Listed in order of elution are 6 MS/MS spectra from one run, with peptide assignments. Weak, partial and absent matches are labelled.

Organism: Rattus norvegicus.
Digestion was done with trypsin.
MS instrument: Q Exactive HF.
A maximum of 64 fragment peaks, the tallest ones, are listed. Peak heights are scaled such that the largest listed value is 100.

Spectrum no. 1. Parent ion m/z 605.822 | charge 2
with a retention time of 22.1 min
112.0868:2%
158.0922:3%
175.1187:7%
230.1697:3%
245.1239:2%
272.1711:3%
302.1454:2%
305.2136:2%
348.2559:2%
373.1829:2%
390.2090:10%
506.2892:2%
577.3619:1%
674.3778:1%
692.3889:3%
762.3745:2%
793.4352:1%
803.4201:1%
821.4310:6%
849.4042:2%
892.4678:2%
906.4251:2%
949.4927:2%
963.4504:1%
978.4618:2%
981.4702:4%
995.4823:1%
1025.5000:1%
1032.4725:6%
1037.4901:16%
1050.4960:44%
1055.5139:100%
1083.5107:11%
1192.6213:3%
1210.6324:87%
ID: (+304.21)-GSGVSEAGSR (confidence 0.90)
Elemental formula: C42[13C]7H84N14[15N]2O19 | Share of listed intensity explained: 41% | Residues whose order the peaks leave open: V4-S5
Peak identities:
112.0868:2% (immonium R-NH3)
158.0922:3% (y1-NH3)
175.1187:7% (y1)
230.1697:3% (?)
245.1239:2% (y2-NH3)
272.1711:3% (?)
302.1454:2% (y3-NH3)
305.2136:2% (cleaved tag)
348.2559:2% (?)
373.1829:2% (y4-NH3)
390.2090:10% (y4)
506.2892:2% (b3)
577.3619:1% (?)
674.3778:1% (b5-H2O)
692.3889:3% (b5)
762.3745:2% (y8)
793.4352:1% (a6)
803.4201:1% (b6-H2O)
821.4310:6% (b6)
849.4042:2% (y9)
892.4678:2% (b7)
906.4251:2% (?)
949.4927:2% (b8)
963.4504:1% (?)
978.4618:2% (?)
981.4702:4% (?)
995.4823:1% (?)
1025.5000:1% (?)
1032.4725:6% (?)
1037.4901:16% (?)
1050.4960:44% (?)
1055.5139:100% (?)
1083.5107:11% (?)
1192.6213:3% (?)
1210.6324:87% (parent)

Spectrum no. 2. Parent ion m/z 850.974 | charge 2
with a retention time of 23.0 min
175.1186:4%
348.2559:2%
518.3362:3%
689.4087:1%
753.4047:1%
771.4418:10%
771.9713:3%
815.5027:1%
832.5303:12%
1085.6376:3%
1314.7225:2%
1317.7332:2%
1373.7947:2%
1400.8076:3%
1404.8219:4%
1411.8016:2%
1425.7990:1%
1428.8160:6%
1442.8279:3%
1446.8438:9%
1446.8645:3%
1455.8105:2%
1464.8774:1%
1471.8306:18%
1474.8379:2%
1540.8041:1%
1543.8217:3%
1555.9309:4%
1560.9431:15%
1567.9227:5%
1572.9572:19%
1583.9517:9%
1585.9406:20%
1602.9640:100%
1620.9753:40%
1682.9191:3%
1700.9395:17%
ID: (+304.21)-GRPSS(+79.97)PQK(+304.21)R (confidence 0.80); alternatively (+304.21)-GRPS(+79.97)SPQK(+304.21)R (confidence 0.10)
Positional isomers that this scan does not fully resolve.
Peak identities for the leading candidate:
175.1186:4% (y1)
348.2559:2% (?)
518.3362:3% (b2)
689.4087:1% (?)
753.4047:1% (?)
771.4418:10% (b5-H3PO4)
771.9713:3% (?)
815.5027:1% (y4-NH3)
832.5303:12% (y4)
1085.6376:3% (y7-H3PO4)
1314.7225:2% (?)
1317.7332:2% (?)
1373.7947:2% (?)
1400.8076:3% (?)
1404.8219:4% (?)
1411.8016:2% (?)
1425.7990:1% (?)
1428.8160:6% (?)
1442.8279:3% (?)
1446.8438:9% (?)
1446.8645:3% (?)
1455.8105:2% (?)
1464.8774:1% (?)
1471.8306:18% (?)
1474.8379:2% (?)
1540.8041:1% (?)
1543.8217:3% (?)
1555.9309:4% (?)
1560.9431:15% (?)
1567.9227:5% (?)
1572.9572:19% (?)
1583.9517:9% (?)
1585.9406:20% (?)
1602.9640:100% (?)
1620.9753:40% (?)
1682.9191:3% (?)
1700.9395:17% (parent)

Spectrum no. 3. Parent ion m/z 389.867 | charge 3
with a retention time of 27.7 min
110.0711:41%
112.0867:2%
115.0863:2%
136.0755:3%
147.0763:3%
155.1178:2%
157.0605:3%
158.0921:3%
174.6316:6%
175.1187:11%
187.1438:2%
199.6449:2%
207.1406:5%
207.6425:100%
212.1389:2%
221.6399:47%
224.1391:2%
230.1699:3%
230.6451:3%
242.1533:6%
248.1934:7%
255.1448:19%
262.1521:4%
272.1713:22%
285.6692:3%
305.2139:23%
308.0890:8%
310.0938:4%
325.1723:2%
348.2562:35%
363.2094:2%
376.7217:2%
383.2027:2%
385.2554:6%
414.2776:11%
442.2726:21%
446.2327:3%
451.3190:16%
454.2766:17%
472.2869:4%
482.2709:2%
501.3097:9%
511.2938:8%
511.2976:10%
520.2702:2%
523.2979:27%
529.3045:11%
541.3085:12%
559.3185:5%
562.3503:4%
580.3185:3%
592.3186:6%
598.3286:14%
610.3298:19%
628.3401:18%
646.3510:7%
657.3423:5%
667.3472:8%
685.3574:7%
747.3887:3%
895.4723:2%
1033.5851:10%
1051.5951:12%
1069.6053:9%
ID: (+304.21)-HSS(+79.97)SLPR (confidence 0.75); alternatively (+304.21)-HSSS(+79.97)LPR (confidence 0.15); alternatively (+304.21)-HS(+79.97)SSLPR (confidence 0.05)
Positional isomers that this scan does not fully resolve.
Peak identities for the leading candidate:
110.0711:41% (immonium H)
112.0867:2% (immonium R-NH3)
115.0863:2% (?)
136.0755:3% (?)
147.0763:3% (?)
155.1178:2% (?)
157.0605:3% (?)
158.0921:3% (y1-NH3)
174.6316:6% (?)
175.1187:11% (y1)
187.1438:2% (?)
199.6449:2% (?)
207.1406:5% (?)
207.6425:100% (?)
212.1389:2% (?)
221.6399:47% (b1++)
224.1391:2% (?)
230.1699:3% (?)
230.6451:3% (?)
242.1533:6% (?)
248.1934:7% (?)
255.1448:19% (y2-NH3)
262.1521:4% (?)
272.1713:22% (y2)
285.6692:3% (?)
305.2139:23% (cleaved tag)
308.0890:8% (?)
310.0938:4% (?)
325.1723:2% (?)
348.2562:35% (?)
363.2094:2% (?)
376.7217:2% (?)
383.2027:2% (?)
385.2554:6% (y3)
414.2776:11% (a1)
442.2726:21% (b1)
446.2327:3% (?)
451.3190:16% (?)
454.2766:17% (y4-H2O)
472.2869:4% (y4)
482.2709:2% (?)
501.3097:9% (a2)
511.2938:8% (b2-H2O)
511.2976:10% (?)
520.2702:2% (?)
523.2979:27% (?)
529.3045:11% (b2)
541.3085:12% (y5-H3PO4)
559.3185:5% (?)
562.3503:4% (?)
580.3185:3% (?)
592.3186:6% (?)
598.3286:14% (b3-H3PO4)
610.3298:19% (?)
628.3401:18% (y6-H3PO4)
646.3510:7% (?)
657.3423:5% (?)
667.3472:8% (?)
685.3574:7% (b4-H3PO4)
747.3887:3% (?)
895.4723:2% (?)
1033.5851:10% (?)
1051.5951:12% (?)
1069.6053:9% (?)

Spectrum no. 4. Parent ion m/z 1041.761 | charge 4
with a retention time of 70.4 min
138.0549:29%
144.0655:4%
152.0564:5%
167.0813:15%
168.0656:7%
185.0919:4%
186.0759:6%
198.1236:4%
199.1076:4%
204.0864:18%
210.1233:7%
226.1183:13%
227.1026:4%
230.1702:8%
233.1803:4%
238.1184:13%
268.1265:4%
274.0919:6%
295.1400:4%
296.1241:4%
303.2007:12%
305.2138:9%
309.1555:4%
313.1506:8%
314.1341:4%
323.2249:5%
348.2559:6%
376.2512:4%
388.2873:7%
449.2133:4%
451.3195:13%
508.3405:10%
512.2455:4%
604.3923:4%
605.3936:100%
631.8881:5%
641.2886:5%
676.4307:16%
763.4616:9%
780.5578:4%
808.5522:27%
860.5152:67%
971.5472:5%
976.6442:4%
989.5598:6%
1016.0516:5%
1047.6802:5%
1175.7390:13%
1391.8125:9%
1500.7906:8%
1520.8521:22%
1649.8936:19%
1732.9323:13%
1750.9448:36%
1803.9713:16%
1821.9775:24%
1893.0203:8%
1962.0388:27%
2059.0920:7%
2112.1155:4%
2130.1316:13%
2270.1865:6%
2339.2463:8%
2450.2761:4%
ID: (+304.21)-AK(+304.21)PAAQSEEETAAS(+79.97)PAAS(+79.97)PTPQSAQEPSAPGK(+304.21) (confidence 0.65); alternatively (+304.21)-AK(+304.21)PAAQSEEETAAS(+79.97)PAASPT(+79.97)PQSAQEPSAPGK(+304.21) (confidence 0.25)
Positional isomers that this scan does not fully resolve.
Peak identities for the leading candidate:
138.0549:29% (?)
144.0655:4% (?)
152.0564:5% (?)
167.0813:15% (int(PS-H2O))
168.0656:7% (?)
185.0919:4% (int(PS))
186.0759:6% (?)
198.1236:4% (int(PQ-CO))
199.1076:4% (int(PT))
204.0864:18% (?)
210.1233:7% (?)
226.1183:13% (int(PQ))
227.1026:4% (int(EP))
230.1702:8% (?)
233.1803:4% (?)
238.1184:13% (?)
268.1265:4% (?)
274.0919:6% (?)
295.1400:4% (int(PQS-H2O))
296.1241:4% (int(EPS-H2O))
303.2007:12% (y3++)
305.2138:9% (cleaved tag)
309.1555:4% (?)
313.1506:8% (int(PQS))
314.1341:4% (int(EPS))
323.2249:5% (?)
348.2559:6% (a1)
376.2512:4% (b1)
388.2873:7% (?)
449.2133:4% (?)
451.3195:13% (y1)
508.3405:10% (y2)
512.2455:4% (int(PQSAQ))
604.3923:4% (?)
605.3936:100% (y3)
631.8881:5% (b7++)
641.2886:5% (int(PQSAQE))
676.4307:16% (y4)
763.4616:9% (y5)
780.5578:4% (a2)
808.5522:27% (b2)
860.5152:67% (y6)
971.5472:5% (y7-H2O)
976.6442:4% (b4)
989.5598:6% (y7)
1016.0516:5% (?)
1047.6802:5% (b5)
1175.7390:13% (b6)
1391.8125:9% (b8)
1500.7906:8% (y12)
1520.8521:22% (b9)
1649.8936:19% (b10)
1732.9323:13% (b11-H2O)
1750.9448:36% (b11)
1803.9713:16% (b12-H2O)
1821.9775:24% (b12)
1893.0203:8% (b13)
1962.0388:27% (b14-H3PO4)
2059.0920:7% (b15-H3PO4)
2112.1155:4% (?)
2130.1316:13% (b16-H3PO4)
2270.1865:6% (?)
2339.2463:8% (?)
2450.2761:4% (?)

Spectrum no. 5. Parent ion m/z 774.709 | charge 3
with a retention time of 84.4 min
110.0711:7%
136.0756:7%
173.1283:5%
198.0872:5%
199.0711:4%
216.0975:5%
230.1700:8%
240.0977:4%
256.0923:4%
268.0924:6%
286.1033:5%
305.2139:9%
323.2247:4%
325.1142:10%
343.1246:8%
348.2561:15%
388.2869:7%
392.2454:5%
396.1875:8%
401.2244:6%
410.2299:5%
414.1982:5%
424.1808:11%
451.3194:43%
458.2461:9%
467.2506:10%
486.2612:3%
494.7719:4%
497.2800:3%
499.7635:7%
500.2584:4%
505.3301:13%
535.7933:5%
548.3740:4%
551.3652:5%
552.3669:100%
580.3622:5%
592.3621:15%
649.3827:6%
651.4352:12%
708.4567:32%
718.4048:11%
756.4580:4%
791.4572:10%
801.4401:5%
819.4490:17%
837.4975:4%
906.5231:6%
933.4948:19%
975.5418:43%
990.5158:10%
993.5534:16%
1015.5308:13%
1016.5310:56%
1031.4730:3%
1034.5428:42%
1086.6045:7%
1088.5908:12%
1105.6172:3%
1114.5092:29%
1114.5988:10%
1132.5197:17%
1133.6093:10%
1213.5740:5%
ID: (+304.21)-SLSGS(+79.97)TNTVSS(+79.97)EGVTK(+304.21) (confidence 0.75); alternatively (+304.21)-SLSGST(+79.97)NTVSS(+79.97)EGVTK(+304.21) (confidence 0.15); alternatively (+304.21)-SLSGS(+79.97)TNTVS(+79.97)SEGVTK(+304.21) (confidence 0.10)
Positional isomers that this scan does not fully resolve.
Peak identities for the leading candidate:
110.0711:7% (?)
136.0756:7% (?)
173.1283:5% (?)
198.0872:5% (int(TN-H2O))
199.0711:4% (?)
216.0975:5% (int(TN))
230.1700:8% (?)
240.0977:4% (?)
256.0923:4% (?)
268.0924:6% (?)
286.1033:5% (?)
305.2139:9% (cleaved tag)
323.2247:4% (?)
325.1142:10% (?)
343.1246:8% (?)
348.2561:15% (?)
388.2869:7% (?)
392.2454:5% (b1)
396.1875:8% (?)
401.2244:6% (?)
410.2299:5% (?)
414.1982:5% (?)
424.1808:11% (?)
451.3194:43% (y1)
458.2461:9% (?)
467.2506:10% (?)
486.2612:3% (?)
494.7719:4% (?)
497.2800:3% (y7-H3PO4++)
499.7635:7% (?)
500.2584:4% (?)
505.3301:13% (b2)
535.7933:5% (?)
548.3740:4% (?)
551.3652:5% (?)
552.3669:100% (y2)
580.3622:5% (?)
592.3621:15% (b3)
649.3827:6% (b4)
651.4352:12% (y3)
708.4567:32% (y4)
718.4048:11% (b5-H3PO4)
756.4580:4% (?)
791.4572:10% (?)
801.4401:5% (?)
819.4490:17% (b6-H3PO4)
837.4975:4% (y5)
906.5231:6% (y6-H3PO4)
933.4948:19% (b7-H3PO4)
975.5418:43% (?)
990.5158:10% (?)
993.5534:16% (y7-H3PO4)
1015.5308:13% (?)
1016.5310:56% (?)
1031.4730:3% (b7)
1034.5428:42% (b8-H3PO4)
1086.6045:7% (?)
1088.5908:12% (?)
1105.6172:3% (?)
1114.5092:29% (b8-H2O)
1114.5988:10% (?)
1132.5197:17% (b8)
1133.6093:10% (b9-H3PO4)
1213.5740:5% (b9-H2O)

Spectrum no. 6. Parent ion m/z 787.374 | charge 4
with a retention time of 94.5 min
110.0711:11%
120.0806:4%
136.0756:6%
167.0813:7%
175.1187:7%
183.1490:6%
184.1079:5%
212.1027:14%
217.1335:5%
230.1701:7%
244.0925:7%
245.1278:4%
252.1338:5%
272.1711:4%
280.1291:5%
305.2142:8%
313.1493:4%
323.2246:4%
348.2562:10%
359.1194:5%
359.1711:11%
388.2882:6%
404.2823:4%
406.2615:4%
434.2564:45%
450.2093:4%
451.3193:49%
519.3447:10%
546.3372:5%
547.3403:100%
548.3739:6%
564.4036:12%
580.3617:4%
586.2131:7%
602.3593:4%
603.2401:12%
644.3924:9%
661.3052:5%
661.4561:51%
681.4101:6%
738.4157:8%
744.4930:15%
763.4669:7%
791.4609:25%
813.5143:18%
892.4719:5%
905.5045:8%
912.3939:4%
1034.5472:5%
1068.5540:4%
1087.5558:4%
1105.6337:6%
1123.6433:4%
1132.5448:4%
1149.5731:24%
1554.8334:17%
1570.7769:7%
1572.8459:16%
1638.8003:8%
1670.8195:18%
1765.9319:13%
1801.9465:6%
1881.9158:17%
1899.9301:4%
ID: (+304.21)-EIPFNEDPNPNTHSS(+79.97)GPST(+79.97)PLK(+304.21) (confidence 0.30); alternatively (+304.21)-EIPFNEDPNPNTHS(+79.97)SGPST(+79.97)PLK(+304.21) (confidence 0.25); alternatively (+304.21)-EIPFNEDPNPNTHSSGPS(+79.97)T(+79.97)PLK(+304.21) (confidence 0.20); alternatively (+304.21)-EIPFNEDPNPNT(+79.97)HSSGPST(+79.97)PLK(+304.21) (confidence 0.15)
Positional isomers that this scan does not fully resolve.
Peak identities for the leading candidate:
110.0711:11% (immonium H)
120.0806:4% (immonium F)
136.0756:6% (?)
167.0813:7% (?)
175.1187:7% (?)
183.1490:6% (?)
184.1079:5% (int(PN-CO))
212.1027:14% (int(PN))
217.1335:5% (int(PF-CO))
230.1701:7% (?)
244.0925:7% (int(NE))
245.1278:4% (int(PF))
252.1338:5% (?)
272.1711:4% (?)
280.1291:5% (?)
305.2142:8% (cleaved tag)
313.1493:4% (int(PNT))
323.2246:4% (?)
348.2562:10% (?)
359.1194:5% (int(NED))
359.1711:11% (int(PFN))
388.2882:6% (?)
404.2823:4% (?)
406.2615:4% (a1)
434.2564:45% (b1)
450.2093:4% (int(PNTH))
451.3193:49% (y1)
519.3447:10% (a2)
546.3372:5% (?)
547.3403:100% (b2)
548.3739:6% (?)
564.4036:12% (y2)
580.3617:4% (?)
586.2131:7% (?)
602.3593:4% (?)
603.2401:12% (int(PFNED))
644.3924:9% (b3)
661.3052:5% (int(PNPNTH))
661.4561:51% (y3)
681.4101:6% (?)
738.4157:8% (?)
744.4930:15% (y4-H3PO4)
763.4669:7% (a4)
791.4609:25% (b4)
813.5143:18% (?)
892.4719:5% (?)
905.5045:8% (b5)
912.3939:4% (?)
1034.5472:5% (b6)
1068.5540:4% (?)
1087.5558:4% (?)
1105.6337:6% (?)
1123.6433:4% (?)
1132.5448:4% (b7-NH3)
1149.5731:24% (b7)
1554.8334:17% (?)
1570.7769:7% (?)
1572.8459:16% (?)
1638.8003:8% (?)
1670.8195:18% (?)
1765.9319:13% (?)
1801.9465:6% (?)
1881.9158:17% (?)
1899.9301:4% (y15-H3PO4)